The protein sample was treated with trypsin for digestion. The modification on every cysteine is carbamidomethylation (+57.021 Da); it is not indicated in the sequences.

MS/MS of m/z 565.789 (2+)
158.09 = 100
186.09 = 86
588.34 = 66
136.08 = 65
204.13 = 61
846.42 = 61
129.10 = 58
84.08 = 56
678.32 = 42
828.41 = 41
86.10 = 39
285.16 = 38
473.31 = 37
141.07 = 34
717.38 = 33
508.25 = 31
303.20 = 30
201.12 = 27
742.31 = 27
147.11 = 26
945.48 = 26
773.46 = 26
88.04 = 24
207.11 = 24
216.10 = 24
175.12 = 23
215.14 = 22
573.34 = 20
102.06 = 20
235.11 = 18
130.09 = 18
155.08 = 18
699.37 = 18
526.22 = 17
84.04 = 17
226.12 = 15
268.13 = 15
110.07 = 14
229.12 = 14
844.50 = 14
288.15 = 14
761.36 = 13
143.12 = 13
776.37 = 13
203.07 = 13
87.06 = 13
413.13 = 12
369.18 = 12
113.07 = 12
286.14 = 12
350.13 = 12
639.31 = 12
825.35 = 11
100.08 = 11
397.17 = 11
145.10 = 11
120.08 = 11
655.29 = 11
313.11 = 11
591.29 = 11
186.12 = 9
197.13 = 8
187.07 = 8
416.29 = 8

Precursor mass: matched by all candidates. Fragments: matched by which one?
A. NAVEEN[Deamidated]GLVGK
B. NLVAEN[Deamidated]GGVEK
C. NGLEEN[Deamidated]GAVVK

A, peptide NAVEEN[Deamidated]GLVGK.

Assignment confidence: secure, 99%
Peak identities: imm(E-H2O) 84.04, imm(K-NH3) 84.08, imm(L/I) 86.10, a1 87.06, imm(E) 102.06, y1-H2O 129.10, y1-NH3 130.09, y1 147.11, a2 158.09, b2 186.09, y2-H2O 186.12, int VE-CO 201.12, y2 204.13, int VE 229.12, b3-NH3 268.13, b3 285.16, int N[Deamidated]GL 286.14, y3 303.20, b4-NH3 397.17, y4 416.29, y5 473.31, b5-NH3 526.22, y6 588.34, y7-H2O 699.37, y7 717.38, y8-H2O 828.41, y8 846.42, y9 945.48